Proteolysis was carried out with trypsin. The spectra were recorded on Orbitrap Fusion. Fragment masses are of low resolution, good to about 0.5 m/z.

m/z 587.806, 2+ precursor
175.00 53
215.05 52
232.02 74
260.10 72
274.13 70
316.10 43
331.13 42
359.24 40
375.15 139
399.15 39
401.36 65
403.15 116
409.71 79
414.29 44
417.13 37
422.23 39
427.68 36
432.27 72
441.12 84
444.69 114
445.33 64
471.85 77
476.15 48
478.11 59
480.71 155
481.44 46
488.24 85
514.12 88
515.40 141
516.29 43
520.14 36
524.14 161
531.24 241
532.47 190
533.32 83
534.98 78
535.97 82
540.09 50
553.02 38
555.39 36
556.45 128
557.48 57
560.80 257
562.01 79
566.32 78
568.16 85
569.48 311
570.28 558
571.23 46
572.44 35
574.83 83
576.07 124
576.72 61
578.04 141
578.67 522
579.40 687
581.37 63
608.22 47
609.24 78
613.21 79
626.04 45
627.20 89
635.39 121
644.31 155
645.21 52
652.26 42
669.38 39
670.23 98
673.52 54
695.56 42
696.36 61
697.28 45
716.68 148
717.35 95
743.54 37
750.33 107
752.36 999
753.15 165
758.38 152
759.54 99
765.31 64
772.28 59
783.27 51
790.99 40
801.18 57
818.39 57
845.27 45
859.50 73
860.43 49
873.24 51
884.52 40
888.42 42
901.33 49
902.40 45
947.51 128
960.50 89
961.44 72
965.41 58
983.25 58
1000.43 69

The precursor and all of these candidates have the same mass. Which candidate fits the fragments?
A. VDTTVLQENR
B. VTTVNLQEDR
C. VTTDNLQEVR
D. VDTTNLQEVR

D fits best.

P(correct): 0.99
Annotated peaks: {"175.00": "y1", "215.05": "b2", "274.13": "y2", "316.10": "b3", "399.15": "b4-H2O", "403.15": "y3", "417.13": "b4", "480.71": "y8 2+", "531.24": "y4 or b5", "578.67": "precursor-H2O 2+", "644.31": "y5 or b6", "758.38": "y6", "772.28": "b7", "859.50": "y7", "860.43": "y7 13C", "901.33": "b8", "960.50": "y8", "1000.43": "b9"}